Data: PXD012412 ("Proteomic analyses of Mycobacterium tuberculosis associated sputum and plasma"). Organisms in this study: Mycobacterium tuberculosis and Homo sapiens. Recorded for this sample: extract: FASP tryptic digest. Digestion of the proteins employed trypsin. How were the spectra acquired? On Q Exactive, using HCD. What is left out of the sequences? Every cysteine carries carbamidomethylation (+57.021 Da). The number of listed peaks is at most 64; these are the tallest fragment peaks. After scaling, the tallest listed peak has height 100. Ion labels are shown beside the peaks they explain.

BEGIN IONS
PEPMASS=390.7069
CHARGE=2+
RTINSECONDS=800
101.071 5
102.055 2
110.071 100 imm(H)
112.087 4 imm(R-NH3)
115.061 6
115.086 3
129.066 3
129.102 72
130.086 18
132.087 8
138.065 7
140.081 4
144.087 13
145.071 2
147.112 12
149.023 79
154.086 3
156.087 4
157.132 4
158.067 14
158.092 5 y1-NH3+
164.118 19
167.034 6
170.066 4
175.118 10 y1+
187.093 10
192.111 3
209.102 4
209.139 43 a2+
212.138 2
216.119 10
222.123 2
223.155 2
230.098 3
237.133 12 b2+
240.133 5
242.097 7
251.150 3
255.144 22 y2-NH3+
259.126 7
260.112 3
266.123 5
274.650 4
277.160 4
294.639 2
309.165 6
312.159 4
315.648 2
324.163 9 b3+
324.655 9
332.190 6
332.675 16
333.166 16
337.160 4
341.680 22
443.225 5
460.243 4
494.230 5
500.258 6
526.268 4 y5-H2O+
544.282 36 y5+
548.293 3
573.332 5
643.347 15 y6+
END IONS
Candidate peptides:
* HVSNAPR	secure
PTMs: none | Formula: C32H53N13O10 | Mass error: -5.9 ppm | Intensity explained: 35% | Residues whose order the peaks leave open: N4-P6